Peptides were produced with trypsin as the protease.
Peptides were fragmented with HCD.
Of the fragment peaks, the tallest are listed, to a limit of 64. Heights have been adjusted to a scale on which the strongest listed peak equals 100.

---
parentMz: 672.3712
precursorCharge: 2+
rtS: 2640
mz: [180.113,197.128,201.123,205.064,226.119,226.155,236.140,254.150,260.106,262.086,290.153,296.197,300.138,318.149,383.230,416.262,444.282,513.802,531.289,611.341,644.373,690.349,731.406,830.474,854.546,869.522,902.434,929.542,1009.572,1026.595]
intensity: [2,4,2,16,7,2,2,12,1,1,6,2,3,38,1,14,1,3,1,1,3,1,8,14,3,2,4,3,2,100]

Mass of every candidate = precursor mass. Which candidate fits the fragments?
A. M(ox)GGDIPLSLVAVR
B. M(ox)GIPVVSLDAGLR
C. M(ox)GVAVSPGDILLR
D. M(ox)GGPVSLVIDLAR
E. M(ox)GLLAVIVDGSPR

Option B. Matched b and y fragment ions: 3 for A, 10 for B, 1 for C, 2 for D and 4 for E.

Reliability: very strong
Fragment matches:
1026.60: y10
318.15: b3
205.06: b2
830.47: y8
416.26: y4
254.15: b3-CH4SO
731.41: y7
290.15: a3
197.13: internal-PV
929.54: y9
300.14: b3-H2O
513.80: y10^2
644.37: y6
1009.57: y10-NH3
201.12: internal-SL
296.20: internal-PVV
611.34: internal-PVVSLD
383.23: internal-PVVS
531.29: y5